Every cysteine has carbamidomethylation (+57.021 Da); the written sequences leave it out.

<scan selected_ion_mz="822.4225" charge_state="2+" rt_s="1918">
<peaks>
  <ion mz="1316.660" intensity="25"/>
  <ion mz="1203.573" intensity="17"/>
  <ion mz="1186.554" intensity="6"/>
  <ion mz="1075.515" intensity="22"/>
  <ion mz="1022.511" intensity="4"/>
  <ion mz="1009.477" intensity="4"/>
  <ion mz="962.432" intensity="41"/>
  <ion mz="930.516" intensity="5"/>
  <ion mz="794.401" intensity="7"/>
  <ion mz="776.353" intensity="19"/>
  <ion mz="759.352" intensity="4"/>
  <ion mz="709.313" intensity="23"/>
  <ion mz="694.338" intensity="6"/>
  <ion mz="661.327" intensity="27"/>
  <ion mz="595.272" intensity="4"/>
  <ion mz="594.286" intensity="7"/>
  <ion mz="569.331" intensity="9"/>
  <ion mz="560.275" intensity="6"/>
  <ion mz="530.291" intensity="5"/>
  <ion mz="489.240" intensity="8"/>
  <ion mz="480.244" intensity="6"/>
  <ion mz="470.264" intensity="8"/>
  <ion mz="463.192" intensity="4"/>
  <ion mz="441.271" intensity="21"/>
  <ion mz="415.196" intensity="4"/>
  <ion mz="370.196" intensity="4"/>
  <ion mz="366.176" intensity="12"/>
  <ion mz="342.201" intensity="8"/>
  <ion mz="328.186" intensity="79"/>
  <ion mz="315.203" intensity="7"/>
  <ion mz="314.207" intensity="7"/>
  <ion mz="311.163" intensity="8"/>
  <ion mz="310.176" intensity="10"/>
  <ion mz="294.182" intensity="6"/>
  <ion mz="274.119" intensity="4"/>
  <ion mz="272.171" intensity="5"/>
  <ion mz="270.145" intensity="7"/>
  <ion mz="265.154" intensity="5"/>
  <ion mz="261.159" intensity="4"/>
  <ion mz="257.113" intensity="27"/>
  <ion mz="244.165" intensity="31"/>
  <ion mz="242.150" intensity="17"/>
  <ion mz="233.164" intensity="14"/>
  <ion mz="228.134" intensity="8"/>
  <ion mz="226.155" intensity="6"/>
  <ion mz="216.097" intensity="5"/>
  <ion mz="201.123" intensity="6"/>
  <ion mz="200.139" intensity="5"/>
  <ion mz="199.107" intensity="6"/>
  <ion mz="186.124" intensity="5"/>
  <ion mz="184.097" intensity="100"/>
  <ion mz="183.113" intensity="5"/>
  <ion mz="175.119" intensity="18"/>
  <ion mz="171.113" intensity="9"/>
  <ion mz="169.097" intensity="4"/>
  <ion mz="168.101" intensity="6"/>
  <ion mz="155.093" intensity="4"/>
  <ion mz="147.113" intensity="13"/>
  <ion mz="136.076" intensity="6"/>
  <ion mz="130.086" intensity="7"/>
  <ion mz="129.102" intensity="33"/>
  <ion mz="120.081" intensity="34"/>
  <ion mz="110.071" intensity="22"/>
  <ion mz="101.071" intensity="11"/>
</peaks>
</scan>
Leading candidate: VK(succ)LQIWDTAGQER
Estimated confidence: 99%
Modifications: succinylation on K2; Precursor mass error: -0.6 ppm; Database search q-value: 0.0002; Observed mass: 1642.830 Da; Order taken from the database: V1-K2, G10-E12
Marked peaks:
- imm. Q, 101.071
- y1, 175.119
- b2-H2O, 310.176
- b2-NH3, 311.163
- b2, 328.186
- y3-NH3, 415.196
- b3, 441.271
- internal K(succ)LQ, 470.264
- y4, 489.240
- y5, 560.275
- b4, 569.331
- y6, 661.327
- y7, 776.353
- y8, 962.432
- y9, 1075.515
- y10-NH3, 1186.554
- y10, 1203.573
- y11, 1316.660

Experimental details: The analysed material came from Mus musculus. Conditions of this sample: strain: C57BL/6; material: brain tissue; treatment: sham (saline injection); time: 3 days after surgery; extract: succinyllysine-enriched peptides. enzyme=trypsin. Acquisition details: instrument Q Exactive HF, fragmentation HCD.